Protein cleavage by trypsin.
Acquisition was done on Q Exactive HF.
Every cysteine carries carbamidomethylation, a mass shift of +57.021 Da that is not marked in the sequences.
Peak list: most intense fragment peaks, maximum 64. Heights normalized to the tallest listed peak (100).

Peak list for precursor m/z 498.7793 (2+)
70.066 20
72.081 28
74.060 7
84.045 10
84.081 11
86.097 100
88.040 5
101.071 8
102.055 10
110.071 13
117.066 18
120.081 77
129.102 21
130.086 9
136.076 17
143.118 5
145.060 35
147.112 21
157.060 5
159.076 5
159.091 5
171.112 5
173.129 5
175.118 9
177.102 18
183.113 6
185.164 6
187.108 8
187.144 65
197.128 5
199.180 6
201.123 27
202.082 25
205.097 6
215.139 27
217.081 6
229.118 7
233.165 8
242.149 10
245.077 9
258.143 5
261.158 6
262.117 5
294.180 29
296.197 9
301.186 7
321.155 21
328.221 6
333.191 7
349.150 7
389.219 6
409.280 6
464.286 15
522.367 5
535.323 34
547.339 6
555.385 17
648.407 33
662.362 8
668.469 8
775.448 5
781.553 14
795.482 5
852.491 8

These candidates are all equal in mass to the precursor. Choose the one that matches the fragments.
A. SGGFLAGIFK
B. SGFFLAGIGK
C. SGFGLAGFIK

The answer is A.

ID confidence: 99%
Peak assignments: 84.081 = K-NH3 immonium, 86.097 = L/I immonium, 117.066 = a2, 120.081 = F immonium, 129.102 = y1-H2O, 130.086 = y1-NH3, 143.118 = internal GI-CO, 145.060 = b2, 147.112 = y1, 171.112 = internal GI, 177.102 = internal GF-CO, 202.082 = b3, 205.097 = internal GF, 233.165 = internal FL-CO, 242.149 = internal LAG, 261.158 = internal FL, 262.117 = internal GGF, 294.180 = y2, 321.155 = a4, 349.150 = b4, 389.219 = internal GFLA, 464.286 = y4, 535.323 = y5, 648.407 = y6, 795.482 = y7, 852.491 = y8